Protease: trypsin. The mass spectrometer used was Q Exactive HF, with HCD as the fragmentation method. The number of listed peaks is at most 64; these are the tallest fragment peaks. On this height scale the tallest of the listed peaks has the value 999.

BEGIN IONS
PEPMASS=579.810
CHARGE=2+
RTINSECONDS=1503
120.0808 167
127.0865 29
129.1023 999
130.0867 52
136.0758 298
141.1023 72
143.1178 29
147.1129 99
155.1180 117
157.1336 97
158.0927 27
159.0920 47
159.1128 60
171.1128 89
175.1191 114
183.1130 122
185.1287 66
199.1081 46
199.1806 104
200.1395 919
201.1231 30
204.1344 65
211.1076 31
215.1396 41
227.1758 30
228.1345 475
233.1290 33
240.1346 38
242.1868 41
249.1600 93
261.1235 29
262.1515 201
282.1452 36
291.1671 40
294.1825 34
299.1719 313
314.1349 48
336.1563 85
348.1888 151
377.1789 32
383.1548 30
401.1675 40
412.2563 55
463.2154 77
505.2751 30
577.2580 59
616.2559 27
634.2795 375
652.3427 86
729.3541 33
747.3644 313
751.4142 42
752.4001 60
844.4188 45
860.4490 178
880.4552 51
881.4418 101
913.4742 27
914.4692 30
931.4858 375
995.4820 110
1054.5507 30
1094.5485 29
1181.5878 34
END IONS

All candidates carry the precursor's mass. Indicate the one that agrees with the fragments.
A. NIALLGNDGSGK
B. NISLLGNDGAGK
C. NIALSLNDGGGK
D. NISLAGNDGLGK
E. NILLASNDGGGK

A, that is, NIALLGNDGSGK. Count of matched b and y ions: 13 for A, 4 for B, 8 for C, 4 for D and 5 for E.

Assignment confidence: near certain
Fragment ions:
ion	m/z
y1-H2O+	129.10
y1-NH3+	130.09
internal LG-CO	143.12
y1+	147.11
internal IA-CO	157.13
internal LG	171.11
internal IA	185.13
internal LL-CO	199.18
a2+	200.14
y2+	204.13
b2-NH3+	211.11
internal LL	227.18
b2+	228.13
b3-NH3+	282.15
y3+	291.17
b3+	299.17
y4+	348.19
b4+	412.26
y5+	463.22
y6+	577.26
y7+	634.28
y8-H2O+	729.35
y8+	747.36
y9+	860.45
y10-H2O+	913.47
y10+	931.49
b11-NH3+	995.48